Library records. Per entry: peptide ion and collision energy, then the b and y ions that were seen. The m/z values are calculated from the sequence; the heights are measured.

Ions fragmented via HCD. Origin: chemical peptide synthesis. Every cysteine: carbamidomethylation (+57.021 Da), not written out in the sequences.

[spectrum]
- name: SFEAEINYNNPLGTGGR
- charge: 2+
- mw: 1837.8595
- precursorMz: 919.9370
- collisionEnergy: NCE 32
Mass	RelativeIntensity	label
175.119	6	y1+
232.140	5	y2+
235.108	52	b2+
289.162	27	y3+
364.150	38	b3+
390.210	15	y4+
435.187	23	b4+
447.231	43	y5+
560.315	7	y6+
564.230	25	b5+
657.368	77	y7+
677.314	6	b6+
771.411	29	y8+
791.357	2	b7+
885.454	47	y9+
954.420	4	b8+
1048.517	46	y10+
1068.463	1	b9+
1162.560	100	y11+
1182.506	1	b10+
1275.644	46	y12+
1404.687	21	y13+
1475.724	14	y14+
1604.766	4	y15+

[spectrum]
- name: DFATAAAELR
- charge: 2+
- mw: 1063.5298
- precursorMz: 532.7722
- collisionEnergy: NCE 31
Mass	RelativeIntensity	label
175.119	9	y1+
263.103	87	b2+
280.164	1	y5++
288.203	26	y2+
315.682	1	y6++
334.140	28	b3+
366.206	1	y7++
417.246	10	y3+
435.187	8	b4+
488.283	32	y4+
506.225	3	b5+
559.320	77	y5+
577.262	2	b6+
630.357	80	y6+
648.299	1	b7+
731.405	100	y7+
802.442	93	y8+

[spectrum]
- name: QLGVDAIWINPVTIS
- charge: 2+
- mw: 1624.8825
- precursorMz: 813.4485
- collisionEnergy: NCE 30
Mass	RelativeIntensity	label
219.134	100	y2+
242.150	29	b2+
299.171	14	b3+
320.182	21	y3+
398.240	15	b4+
516.303	68	y5+
584.304	32	b6+
697.388	87	b7+
883.467	70	b8+
996.551	51	b9+
1110.594	95	b10+

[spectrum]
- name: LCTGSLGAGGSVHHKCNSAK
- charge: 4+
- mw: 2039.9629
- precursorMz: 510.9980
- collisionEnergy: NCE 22
Mass	RelativeIntensity	label
274.122	8	b2+
427.875	30	y12+++
451.554	37	y13+++
470.562	77	y14+++
491.238	10	y8++
508.256	9	y15+++
519.223	21	b5+
584.288	17	y10++
589.957	31	y18+++
612.799	25	y11++
632.293	18	b19+++
632.307	18	b6+
641.309	100	y12++
643.300	15	y19+++
676.828	31	y13++
689.329	19	b7+
705.339	57	y14++

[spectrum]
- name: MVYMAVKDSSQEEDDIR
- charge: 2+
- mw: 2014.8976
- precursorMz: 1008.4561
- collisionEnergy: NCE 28
Mass	RelativeIntensity	label
175.119	7	y1+
231.116	25	b2+
288.203	100	y2+
394.180	46	b3+
403.230	12	y3+
518.257	10	y4+
596.257	45	b5+
695.326	36	b6+
710.831	14	y12++
746.350	11	y13++
811.870	24	y14++
823.420	7	b7+
893.402	43	y15++
938.447	12	b8+
991.433	15	y8+
1078.465	30	y9+
1193.492	70	y10+
1321.587	87	y11+
1420.655	14	y12+
1491.692	11	y13+

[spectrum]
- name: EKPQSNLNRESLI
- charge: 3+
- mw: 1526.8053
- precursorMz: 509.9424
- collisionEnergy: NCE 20
Mass	RelativeIntensity	label
132.102	51	y1+
245.186	6	y2+
342.669	2	b6++
399.211	2	b7++
422.748	2	y7++
461.261	1	y4+
534.283	4	b9++
570.288	3	b5+
598.805	4	b10++
617.362	4	y5+
635.841	10	y11++
642.321	39	b11++
684.331	7	b6+
698.863	100	b12++
731.405	14	y6+
844.489	4	y7+
958.532	1	y8+

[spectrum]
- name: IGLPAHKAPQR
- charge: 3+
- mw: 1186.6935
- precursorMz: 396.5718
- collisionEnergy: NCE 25
Mass	RelativeIntensity	label
171.113	8	b2+
175.119	5	y1+
200.619	1	y3++
284.197	2	b3+
300.185	1	y5++
303.178	1	y2+
368.714	15	y6++
400.230	8	y3+
404.233	4	y7++
452.759	82	y8++
471.267	12	y4+
509.301	16	y9++
537.812	100	y10++
599.362	8	y5+
736.421	4	y6+
807.458	1	y7+
904.511	2	y8+

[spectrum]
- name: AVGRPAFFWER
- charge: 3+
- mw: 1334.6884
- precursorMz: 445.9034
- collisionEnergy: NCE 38
Mass	RelativeIntensity	label
171.113	16	b2+
175.119	100	y1+
304.162	24	y2+
384.235	14	b4+
476.737	11	y7++
481.288	7	b5+
490.241	57	y3+
552.325	20	b6+
583.299	98	y9++
632.833	32	y10++
637.309	45	y4+
699.394	17	b7+
784.378	26	y5+
855.415	22	y6+
952.468	99	y7+

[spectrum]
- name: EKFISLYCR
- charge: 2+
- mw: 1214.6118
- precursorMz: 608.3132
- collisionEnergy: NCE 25
Mass	RelativeIntensity	label
175.119	4	y1+
258.145	21	b2+
335.150	7	y2+
405.213	39	b3+
406.210	5	y6++
479.744	1	y7++
498.213	24	y3+
518.297	18	b4+
521.257	1	b8++
543.792	23	y8++
605.329	3	b5+
611.297	23	y4+
698.329	100	y5+
718.413	3	b6+
811.413	51	y6+
881.477	1	b7+
958.482	86	y7+
1041.507	1	b8+
1086.576	1	y8+